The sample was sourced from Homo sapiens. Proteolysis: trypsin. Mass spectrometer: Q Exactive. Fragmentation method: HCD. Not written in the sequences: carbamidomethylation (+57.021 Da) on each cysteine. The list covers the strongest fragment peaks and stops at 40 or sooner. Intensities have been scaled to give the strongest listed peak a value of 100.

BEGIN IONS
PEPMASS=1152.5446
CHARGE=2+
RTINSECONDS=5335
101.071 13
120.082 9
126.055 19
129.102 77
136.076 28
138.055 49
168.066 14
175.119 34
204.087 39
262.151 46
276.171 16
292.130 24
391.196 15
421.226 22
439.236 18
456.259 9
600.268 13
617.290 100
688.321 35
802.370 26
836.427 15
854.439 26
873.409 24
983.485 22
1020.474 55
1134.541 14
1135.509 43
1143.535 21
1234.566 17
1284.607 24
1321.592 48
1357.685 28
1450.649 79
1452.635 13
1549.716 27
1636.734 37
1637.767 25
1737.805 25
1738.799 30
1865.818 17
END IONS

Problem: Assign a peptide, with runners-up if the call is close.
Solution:
1. KFYQTSVESVDFANAPEESR	0.99

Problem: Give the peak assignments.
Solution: imm Q at 101.071 | imm F at 120.082 | imm Y at 136.076 | y(1) at 175.119 | y(2) at 262.151 | b(2) at 276.171 | int. YQ at 292.130 | y(3) at 391.196 | b(3)-H2O at 421.226 | b(3) at 439.236 | y(5)-NH3 at 600.268 | y(5) at 617.290 | y(6) at 688.321 | y(7) at 802.370 | b(7)-H2O at 836.427 | b(7) at 854.439 | y(8) at 873.409 | b(8) at 983.485 | y(9) at 1020.474 | y(10) at 1135.509 | prec-H2O^2 at 1143.535 | y(11) at 1234.566 | b(11) at 1284.607 | y(12) at 1321.592 | y(13) at 1450.649 | y(14) at 1549.716 | y(15) at 1636.734 | y(16) at 1737.805 | y(16) iso1 at 1738.799

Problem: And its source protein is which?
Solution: Serpin B3 (SERPINB3, P29508), residues 125 to 144.

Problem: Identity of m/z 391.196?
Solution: The signal at m/z 391.196 is annotated y(3): the last 3 residues (ESR), charge 1+.

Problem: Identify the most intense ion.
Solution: The peak at m/z 617.290 is y(5): the last 5 residues (PEESR), charge 1+.